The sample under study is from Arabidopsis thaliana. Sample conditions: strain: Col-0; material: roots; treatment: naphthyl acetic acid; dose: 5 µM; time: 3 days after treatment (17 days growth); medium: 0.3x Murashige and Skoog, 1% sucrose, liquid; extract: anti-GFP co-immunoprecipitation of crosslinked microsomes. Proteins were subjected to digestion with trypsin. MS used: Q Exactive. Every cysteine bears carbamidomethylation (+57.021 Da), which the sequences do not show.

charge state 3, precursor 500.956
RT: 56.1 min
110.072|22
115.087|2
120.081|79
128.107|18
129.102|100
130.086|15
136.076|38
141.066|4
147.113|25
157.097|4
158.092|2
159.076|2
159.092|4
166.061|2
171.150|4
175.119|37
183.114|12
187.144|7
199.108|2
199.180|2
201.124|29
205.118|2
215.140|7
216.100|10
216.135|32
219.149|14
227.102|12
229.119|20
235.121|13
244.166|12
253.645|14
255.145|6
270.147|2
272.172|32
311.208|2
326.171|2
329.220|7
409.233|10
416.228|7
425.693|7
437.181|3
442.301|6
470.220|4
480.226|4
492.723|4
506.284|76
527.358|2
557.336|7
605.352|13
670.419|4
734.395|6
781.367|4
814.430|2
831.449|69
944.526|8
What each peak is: 110.072 -> immonium H, 158.092 -> y1-NH3, 175.119 -> y1, 199.108 -> int PE-CO, 201.124 -> a2, 205.118 -> y3++, 216.135 -> int SK, 227.102 -> int PE, 229.119 -> b2, 235.121 -> int PH, 253.645 -> y4++, 255.145 -> y2-NH3, 272.172 -> y2, 311.208 -> int ISK-H2O, 326.171 -> int PEV, 329.220 -> int ISK, 409.233 -> y3, 416.228 -> y7++, 442.301 -> int ISKL, 506.284 -> y4, 557.336 -> b5, 605.352 -> y5, 670.419 -> b6, 734.395 -> y6, 814.430 -> y7-NH3, 831.449 -> y7, 944.526 -> y8
First choice: LDISKLPEVPHPR
Est. probability: 99%
PTMs: none; Elemental formula: C68H113N19O19; Explained intensity: 53%; Cleavages seen: 9 of 12; Order taken from the database: L1-D2, I3-K5